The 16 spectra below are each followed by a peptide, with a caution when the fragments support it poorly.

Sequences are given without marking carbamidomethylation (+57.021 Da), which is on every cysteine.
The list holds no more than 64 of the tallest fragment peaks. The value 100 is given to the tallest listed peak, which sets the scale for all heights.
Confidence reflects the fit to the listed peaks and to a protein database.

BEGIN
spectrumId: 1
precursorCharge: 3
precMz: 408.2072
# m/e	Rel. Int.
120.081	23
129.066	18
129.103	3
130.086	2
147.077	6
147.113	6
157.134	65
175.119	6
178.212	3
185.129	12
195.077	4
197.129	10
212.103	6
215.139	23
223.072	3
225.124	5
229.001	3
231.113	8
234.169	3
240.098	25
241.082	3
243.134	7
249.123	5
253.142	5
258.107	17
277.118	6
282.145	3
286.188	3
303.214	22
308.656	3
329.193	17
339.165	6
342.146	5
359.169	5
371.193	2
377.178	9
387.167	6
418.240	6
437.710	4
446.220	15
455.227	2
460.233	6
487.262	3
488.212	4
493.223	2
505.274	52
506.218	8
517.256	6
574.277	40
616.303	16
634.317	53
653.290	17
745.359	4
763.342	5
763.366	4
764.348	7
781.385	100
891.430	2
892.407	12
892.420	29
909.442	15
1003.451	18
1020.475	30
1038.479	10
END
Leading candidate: ALEQFESDRK, probability 0.99
Share of listed intensity explained: 70% | From protein: Large ribosomal subunit protein uL30m (LOC113494488, A0A7E5VK32) | Precursor neutral mass: 1221.600 Da
Fragment ions: 120.081 -> imm. F | 129.103 -> y1-18 | 130.086 -> y1-17 | 147.113 -> y1 | 157.134 -> a2 | 185.129 -> b2 | 215.139 -> int(LE-28) | 225.124 -> int(LE-18) | 240.098 -> int(EQ-18) | 243.134 -> int(LE) | 249.123 -> int(FE-28) | 253.142 -> y4^2 | 258.107 -> int(EQ) | 277.118 -> int(FE) | 286.188 -> y2-17 | 303.214 -> y2 | 308.656 -> y5-18^2 | 359.169 -> int(SDR) | 371.193 -> int(LEQ) | 418.240 -> y3 | 446.220 -> y7-18^2 | 455.227 -> y7^2 | 487.262 -> y4-18 | 488.212 -> int(ESDR) | 505.274 -> y4 | 616.303 -> y5-18 | 634.317 -> y5 | 763.366 -> y6-18 | 781.385 -> y6 | 891.430 -> y7-18 | 892.420 -> y7-17 | 909.442 -> y7 | 1020.475 -> y8-18 | 1038.479 -> y8

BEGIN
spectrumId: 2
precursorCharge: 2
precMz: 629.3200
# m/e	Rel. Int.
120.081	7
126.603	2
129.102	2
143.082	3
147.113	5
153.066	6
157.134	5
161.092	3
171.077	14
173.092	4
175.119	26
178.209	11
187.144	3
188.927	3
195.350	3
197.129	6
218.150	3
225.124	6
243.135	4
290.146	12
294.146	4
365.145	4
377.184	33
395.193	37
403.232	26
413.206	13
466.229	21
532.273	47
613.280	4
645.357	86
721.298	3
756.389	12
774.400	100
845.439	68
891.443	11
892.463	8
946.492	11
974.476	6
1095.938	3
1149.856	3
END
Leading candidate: [Gln->pyro-Glu]-QLSTAELELDR, probability 0.99
Share of listed intensity explained: 78% | Precursor neutral mass: 1256.625 Da
Fragment ions: 173.092 -> int(TA) | 175.119 -> y1 | 197.129 -> a2 | 225.124 -> b2 | 243.135 -> int(EL) | 290.146 -> y2 | 294.146 -> b3-18 | 395.193 -> b4-18 | 403.232 -> y3 | 413.206 -> b4 | 466.229 -> b5-18 | 532.273 -> y4 | 613.280 -> b6 | 645.357 -> y5 | 756.389 -> y6-18 | 774.400 -> y6 | 845.439 -> y7 | 946.492 -> y8

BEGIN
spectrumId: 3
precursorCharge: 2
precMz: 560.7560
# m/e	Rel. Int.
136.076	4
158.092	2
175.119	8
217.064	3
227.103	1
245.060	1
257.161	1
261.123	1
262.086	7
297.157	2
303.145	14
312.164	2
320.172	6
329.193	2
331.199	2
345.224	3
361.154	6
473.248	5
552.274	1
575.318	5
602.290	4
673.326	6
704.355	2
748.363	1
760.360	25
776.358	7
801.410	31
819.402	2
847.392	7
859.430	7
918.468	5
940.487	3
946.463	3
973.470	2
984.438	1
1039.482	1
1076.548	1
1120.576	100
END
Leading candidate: M[Oxidation]NVSAEGSPGR, probability 0.99
Share of listed intensity explained: 27% | From protein: Inorganic pyrophosphatase (LOC113500459, A0A7E5W8Q6) | Precursor neutral mass: 1119.497 Da
Fragment ions: 158.092 -> y1-17 | 175.119 -> y1 | 245.060 -> b2-17 | 262.086 -> b2 | 297.157 -> b3-64 | 312.164 -> y3-17 | 329.193 -> y3 | 361.154 -> b3 | 473.248 -> y5 | 602.290 -> y6 | 673.326 -> y7 | 760.360 -> y8 | 859.430 -> y9 | 973.470 -> y10

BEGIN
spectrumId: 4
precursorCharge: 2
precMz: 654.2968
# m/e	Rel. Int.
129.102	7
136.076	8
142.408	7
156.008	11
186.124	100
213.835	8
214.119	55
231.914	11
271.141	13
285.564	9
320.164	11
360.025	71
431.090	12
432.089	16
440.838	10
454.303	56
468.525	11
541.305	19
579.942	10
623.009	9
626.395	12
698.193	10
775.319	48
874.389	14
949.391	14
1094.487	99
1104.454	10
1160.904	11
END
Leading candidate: NVGYVAECMHK, probability 0.90
Share of listed intensity explained: 51% | From protein: Aspartate aminotransferase (LOC113493187, A0A7E5VEX4) | Precursor neutral mass: 1306.579 Da
Fragment ions: 129.102 -> y1-18 | 136.076 -> imm. Y | 186.124 -> a2 | 214.119 -> b2 | 271.141 -> b3 | 775.319 -> y6 | 874.389 -> y7 | 1094.487 -> y9

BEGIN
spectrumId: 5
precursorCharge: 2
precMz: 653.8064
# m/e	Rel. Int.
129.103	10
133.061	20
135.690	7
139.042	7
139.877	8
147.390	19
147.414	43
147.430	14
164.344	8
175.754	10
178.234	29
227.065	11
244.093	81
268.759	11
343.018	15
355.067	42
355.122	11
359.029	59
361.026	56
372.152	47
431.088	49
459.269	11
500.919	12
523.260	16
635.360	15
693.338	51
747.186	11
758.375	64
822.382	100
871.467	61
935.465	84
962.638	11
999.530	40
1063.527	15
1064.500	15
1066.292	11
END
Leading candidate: DQQIESM[Oxidation]GGVAR, probability 0.90
Share of listed intensity explained: 49% | From protein: E3 ubiquitin protein ligase (LOC113491748, A0A7E5V8V6) | Precursor neutral mass: 1305.598 Da
Fragment ions: 227.065 -> b2-17 | 244.093 -> b2 | 355.122 -> b3-17 | 372.152 -> b3 | 459.269 -> y5 | 523.260 -> y10-18^2 | 693.338 -> y7 | 822.382 -> y8 | 871.467 -> y9-64 | 935.465 -> y9 | 999.530 -> y10-64 | 1063.527 -> y10

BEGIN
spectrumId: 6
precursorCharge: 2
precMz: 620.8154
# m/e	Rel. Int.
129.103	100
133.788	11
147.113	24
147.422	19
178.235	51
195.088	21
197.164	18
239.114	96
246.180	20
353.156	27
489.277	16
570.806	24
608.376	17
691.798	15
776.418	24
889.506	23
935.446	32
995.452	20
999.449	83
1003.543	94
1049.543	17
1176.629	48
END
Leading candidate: KIEAM[Oxidation]YGGEVK, probability 0.90
Share of listed intensity explained: 35% | From protein: ribose-5-phosphate isomerase (LOC113508342, A0A7E5X385) | Precursor neutral mass: 1239.616 Da
Fragment ions: 129.103 -> y1-18 | 147.113 -> y1 | 246.180 -> y2 | 935.446 -> y9-64 | 995.452 -> b9 | 999.449 -> y9

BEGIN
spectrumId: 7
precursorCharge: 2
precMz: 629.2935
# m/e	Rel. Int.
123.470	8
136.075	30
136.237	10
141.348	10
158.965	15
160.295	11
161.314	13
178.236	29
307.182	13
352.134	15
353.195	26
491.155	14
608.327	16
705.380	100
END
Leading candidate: GMYSNPPAHGAR, probability 0.90
Share of listed intensity explained: 60% | Precursor neutral mass: 1256.572 Da
Fragment ions: 136.075 -> imm. Y | 352.134 -> b3 | 353.195 -> y7^2 | 608.327 -> y6 | 705.380 -> y7

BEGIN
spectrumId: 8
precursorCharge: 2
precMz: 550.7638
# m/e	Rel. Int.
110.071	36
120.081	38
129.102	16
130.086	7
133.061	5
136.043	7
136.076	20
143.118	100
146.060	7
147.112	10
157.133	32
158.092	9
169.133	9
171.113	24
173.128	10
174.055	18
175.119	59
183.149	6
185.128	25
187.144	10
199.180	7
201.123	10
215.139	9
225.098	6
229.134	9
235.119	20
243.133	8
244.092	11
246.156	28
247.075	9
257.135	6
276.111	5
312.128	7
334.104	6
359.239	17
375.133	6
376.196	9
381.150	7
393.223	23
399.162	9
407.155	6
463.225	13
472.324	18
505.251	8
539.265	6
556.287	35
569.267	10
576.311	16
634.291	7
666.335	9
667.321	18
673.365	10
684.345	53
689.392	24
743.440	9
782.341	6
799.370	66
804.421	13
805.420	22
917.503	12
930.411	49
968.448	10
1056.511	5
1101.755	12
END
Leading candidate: GLMDQYFAR, probability 0.99
Share of listed intensity explained: 52% | Precursor neutral mass: 1099.513 Da
Fragment ions: 120.081 -> imm. F | 136.076 -> imm. Y | 143.118 -> a2 | 158.092 -> y1-17 | 171.113 -> b2 | 175.119 -> y1 | 244.092 -> int(DQ) | 246.156 -> y2 | 247.075 -> int(MD) | 375.133 -> int(MDQ) | 376.196 -> y3-17 | 393.223 -> y3 | 407.155 -> int(DQY) | 539.265 -> y4-17 | 556.287 -> y4 | 667.321 -> y5-17 | 684.345 -> y5 | 782.341 -> y6-17 | 799.370 -> y6 | 930.411 -> y7

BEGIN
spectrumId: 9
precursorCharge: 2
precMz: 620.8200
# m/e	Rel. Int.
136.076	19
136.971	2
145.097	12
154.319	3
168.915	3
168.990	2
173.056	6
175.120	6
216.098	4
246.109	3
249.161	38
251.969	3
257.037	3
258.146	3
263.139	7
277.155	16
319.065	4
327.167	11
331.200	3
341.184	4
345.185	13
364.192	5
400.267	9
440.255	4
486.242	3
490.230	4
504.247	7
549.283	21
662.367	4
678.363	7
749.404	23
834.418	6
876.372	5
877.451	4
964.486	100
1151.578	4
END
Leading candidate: YISQAYDKPR, probability 0.99
Share of listed intensity explained: 65% | From protein: Heat shock protein 75 kDa, mitochondrial (LOC113508241, A0A7E5X1F1) | Precursor neutral mass: 1239.625 Da
Fragment ions: 136.076 -> imm. Y | 175.120 -> y1 | 216.098 -> int(SQ) | 249.161 -> a2 | 277.155 -> b2 | 341.184 -> int(DKP) | 364.192 -> b3 | 400.267 -> y3 | 504.247 -> int(YDKP) | 678.363 -> y5 | 749.404 -> y6 | 877.451 -> y7 | 964.486 -> y8

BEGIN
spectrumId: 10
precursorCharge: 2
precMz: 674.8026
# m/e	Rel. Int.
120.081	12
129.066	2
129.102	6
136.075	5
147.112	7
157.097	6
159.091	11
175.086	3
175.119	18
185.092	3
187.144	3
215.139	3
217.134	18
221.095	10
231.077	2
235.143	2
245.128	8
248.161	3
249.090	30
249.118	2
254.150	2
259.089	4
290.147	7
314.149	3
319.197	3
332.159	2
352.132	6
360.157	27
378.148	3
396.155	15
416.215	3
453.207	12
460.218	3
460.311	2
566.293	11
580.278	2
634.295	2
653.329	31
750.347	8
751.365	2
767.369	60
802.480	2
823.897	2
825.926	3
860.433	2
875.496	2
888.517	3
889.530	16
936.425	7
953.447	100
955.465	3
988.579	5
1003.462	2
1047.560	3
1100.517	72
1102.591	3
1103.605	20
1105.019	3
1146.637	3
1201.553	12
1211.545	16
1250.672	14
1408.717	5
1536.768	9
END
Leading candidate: M[Oxidation]TFWNSLYDR, probability 0.99
Share of listed intensity explained: 64% | From protein: Esterase B1-like (LOC113502887, A0A7E5WJF2) | Precursor neutral mass: 1347.591 Da
Fragment ions: 120.081 -> imm. F | 136.075 -> imm. Y | 159.091 -> imm. W | 175.119 -> y1 | 185.092 -> b2-64 | 221.095 -> a2 | 231.077 -> b2-18 | 249.090 -> b2 | 290.147 -> y2 | 332.159 -> b3-64 | 378.148 -> b3-18 | 396.155 -> b3 | 453.207 -> y3 | 566.293 -> y4 | 653.329 -> y5 | 750.347 -> y6-17 | 767.369 -> y6 | 936.425 -> y7-17 | 953.447 -> y7 | 1100.517 -> y8 | 1201.553 -> y9

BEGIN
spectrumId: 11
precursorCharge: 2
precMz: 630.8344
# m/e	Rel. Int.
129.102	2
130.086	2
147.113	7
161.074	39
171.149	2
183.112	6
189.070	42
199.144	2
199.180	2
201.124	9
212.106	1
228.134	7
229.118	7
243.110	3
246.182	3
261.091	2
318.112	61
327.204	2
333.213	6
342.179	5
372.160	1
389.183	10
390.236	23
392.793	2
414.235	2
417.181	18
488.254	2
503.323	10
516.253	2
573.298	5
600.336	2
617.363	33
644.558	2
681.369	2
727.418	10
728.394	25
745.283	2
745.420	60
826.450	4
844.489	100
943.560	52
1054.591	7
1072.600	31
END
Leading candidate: GMEVVQNIGSVK, probability 0.99
Share of listed intensity explained: 94% | Precursor neutral mass: 1259.654 Da
Fragment ions: 129.102 -> y1-18 | 130.086 -> y1-17 | 147.113 -> y1 | 161.074 -> a2 | 171.149 -> int(VV-28) | 189.070 -> b2 | 199.144 -> int(VV) | 201.124 -> int(EV-28) | 228.134 -> int(VQ) | 229.118 -> int(EV) | 243.110 -> int(QN) | 246.182 -> y2 | 261.091 -> int(ME) | 318.112 -> b3 | 327.204 -> int(VVQ) | 333.213 -> y3 | 342.179 -> int(VQN) | 389.183 -> a4 | 390.236 -> y4 | 414.235 -> y8-17^2 | 417.181 -> b4 | 488.254 -> a5 | 503.323 -> y5 | 516.253 -> b5 | 600.336 -> y6-17 | 617.363 -> y6 | 728.394 -> y7-17 | 745.420 -> y7 | 844.489 -> y8 | 943.560 -> y9 | 1054.591 -> y10-18 | 1072.600 -> y10

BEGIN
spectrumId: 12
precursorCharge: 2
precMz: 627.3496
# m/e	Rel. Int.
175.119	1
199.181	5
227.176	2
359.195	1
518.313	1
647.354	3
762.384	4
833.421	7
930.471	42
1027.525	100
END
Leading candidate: LIPPADEVMLR, probability 0.99
Share of listed intensity explained: 99% | From protein: RRP12-like protein (LOC113502798, A0A7E5WHR7) | Precursor neutral mass: 1252.685 Da
Fragment ions: 175.119 -> y1 | 199.181 -> a2 | 227.176 -> b2 | 518.313 -> y4 | 647.354 -> y5 | 762.384 -> y6 | 833.421 -> y7 | 930.471 -> y8 | 1027.525 -> y9

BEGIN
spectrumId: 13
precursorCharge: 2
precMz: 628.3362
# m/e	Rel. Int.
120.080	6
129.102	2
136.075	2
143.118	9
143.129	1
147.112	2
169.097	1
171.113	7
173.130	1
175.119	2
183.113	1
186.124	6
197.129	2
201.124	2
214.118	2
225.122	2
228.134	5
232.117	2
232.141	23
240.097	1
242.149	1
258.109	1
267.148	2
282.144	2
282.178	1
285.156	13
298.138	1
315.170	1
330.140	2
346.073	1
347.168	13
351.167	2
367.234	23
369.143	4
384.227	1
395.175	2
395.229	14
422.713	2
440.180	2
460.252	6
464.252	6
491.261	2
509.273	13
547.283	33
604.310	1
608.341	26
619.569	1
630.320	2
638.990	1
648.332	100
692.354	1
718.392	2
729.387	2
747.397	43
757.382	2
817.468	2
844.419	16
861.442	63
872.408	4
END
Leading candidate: [Gln->pyro-Glu]-QIGLNVTSIDGR, probability 0.99
Share of listed intensity explained: 89% | From protein: RNA-binding protein NOB1 (LOC113493801, A0A7E5VH95) | Precursor neutral mass: 1254.658 Da
Fragment ions: 143.118 -> int(IG-28) | 171.113 -> int(IG) | 173.130 -> int(VT-28) | 175.119 -> y1 | 183.113 -> int(VT-18) | 186.124 -> int(NV-28) | 197.129 -> a2 | 201.124 -> int(VT) | 214.118 -> int(NV) | 225.122 -> b2 | 228.134 -> int(LN) | 232.141 -> y2 | 282.144 -> b3 | 285.156 -> int(GLN) | 330.140 -> y3-17 | 347.168 -> y3 | 367.234 -> a4 | 384.227 -> int(GLNV) | 395.229 -> b4 | 422.713 -> y8-17^2 | 460.252 -> y4 | 491.261 -> b5-18 | 509.273 -> b5 | 547.283 -> y5 | 608.341 -> b6 | 630.320 -> y6-18 | 648.332 -> y6 | 692.354 -> b7-17 | 729.387 -> y7-18 | 747.397 -> y7 | 844.419 -> y8-17 | 861.442 -> y8

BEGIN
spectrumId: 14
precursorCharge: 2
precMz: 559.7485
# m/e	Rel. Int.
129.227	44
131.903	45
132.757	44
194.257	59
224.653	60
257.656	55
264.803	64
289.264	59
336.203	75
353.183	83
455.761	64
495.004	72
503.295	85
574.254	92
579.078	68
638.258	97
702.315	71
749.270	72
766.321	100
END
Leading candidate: [Gln->pyro-Glu]-QQLQDM[Oxidation]GGSR, probability 0.60; alternatively none of these, probability 0.40
Precursor neutral mass: 1117.482 Da
Fragment ions: 353.183 -> b3 | 574.254 -> y6-64 | 638.258 -> y6 | 702.315 -> y7-64 | 766.321 -> y7

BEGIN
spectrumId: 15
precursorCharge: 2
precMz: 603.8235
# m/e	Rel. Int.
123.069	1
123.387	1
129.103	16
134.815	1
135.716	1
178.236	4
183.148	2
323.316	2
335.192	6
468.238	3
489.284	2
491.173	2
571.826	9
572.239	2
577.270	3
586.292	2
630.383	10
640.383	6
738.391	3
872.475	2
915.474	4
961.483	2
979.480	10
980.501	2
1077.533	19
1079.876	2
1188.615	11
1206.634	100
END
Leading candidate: KVSM[Oxidation]DPVVSTK, probability 0.90
Share of listed intensity explained: 69% | From protein: Activator of 90 kDa heat shock protein ATPase homolog 1 (LOC113505311, A0A7E5WT38) | Precursor neutral mass: 1205.632 Da
Fragment ions: 129.103 -> y1-18 | 335.192 -> y3 | 571.826 -> prec-64^2 | 577.270 -> b5 | 630.383 -> y6 | 915.474 -> y9-64 | 961.483 -> y9-18 | 979.480 -> y9 | 1206.634 -> prec

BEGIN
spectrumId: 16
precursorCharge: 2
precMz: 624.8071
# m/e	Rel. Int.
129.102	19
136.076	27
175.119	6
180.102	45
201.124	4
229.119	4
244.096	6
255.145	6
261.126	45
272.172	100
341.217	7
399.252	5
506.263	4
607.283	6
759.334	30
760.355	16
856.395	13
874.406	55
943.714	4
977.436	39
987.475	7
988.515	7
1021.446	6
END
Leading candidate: KVYDQMPDPR, probability 0.90
Share of listed intensity explained: 41% | Precursor neutral mass: 1247.600 Da
Fragment ions: 136.076 -> imm. Y | 175.119 -> y1 | 255.145 -> y2-17 | 272.172 -> y2 | 506.263 -> b4 | 977.436 -> b8 | 1021.446 -> y8

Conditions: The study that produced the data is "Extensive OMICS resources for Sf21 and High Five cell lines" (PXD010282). Organisms in this study: Spodoptera frugiperda and Trichoplusia ni. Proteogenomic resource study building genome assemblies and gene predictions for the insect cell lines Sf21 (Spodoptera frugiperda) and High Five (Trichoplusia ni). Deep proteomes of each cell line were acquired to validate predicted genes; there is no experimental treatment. Digest: trypsin. Note that fragments of known charge are reported as if singly charged.